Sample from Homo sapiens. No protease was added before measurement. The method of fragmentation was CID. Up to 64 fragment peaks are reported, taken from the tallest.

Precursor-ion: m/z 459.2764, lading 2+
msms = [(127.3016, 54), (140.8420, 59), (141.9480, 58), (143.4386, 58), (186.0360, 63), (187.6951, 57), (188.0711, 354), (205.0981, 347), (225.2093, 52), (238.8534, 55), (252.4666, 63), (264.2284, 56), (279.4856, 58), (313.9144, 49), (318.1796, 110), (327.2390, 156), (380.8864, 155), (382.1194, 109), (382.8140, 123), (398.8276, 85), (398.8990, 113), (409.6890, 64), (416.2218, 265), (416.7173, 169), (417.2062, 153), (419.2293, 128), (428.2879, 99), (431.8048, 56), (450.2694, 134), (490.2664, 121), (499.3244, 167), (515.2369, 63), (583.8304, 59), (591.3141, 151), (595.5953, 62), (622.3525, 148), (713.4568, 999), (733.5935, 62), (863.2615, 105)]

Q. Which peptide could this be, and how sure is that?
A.
  KVVTATLW	confident

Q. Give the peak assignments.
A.
205.0981,y1
318.1796,y2
419.2293,y3
490.2664,y4
591.3141,y5
327.2390,b3
428.2879,b4
499.3244,b5
713.4568,b7
450.2694,precursor-H2O++

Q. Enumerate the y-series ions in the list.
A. y1, y2, y3, y4 and y5.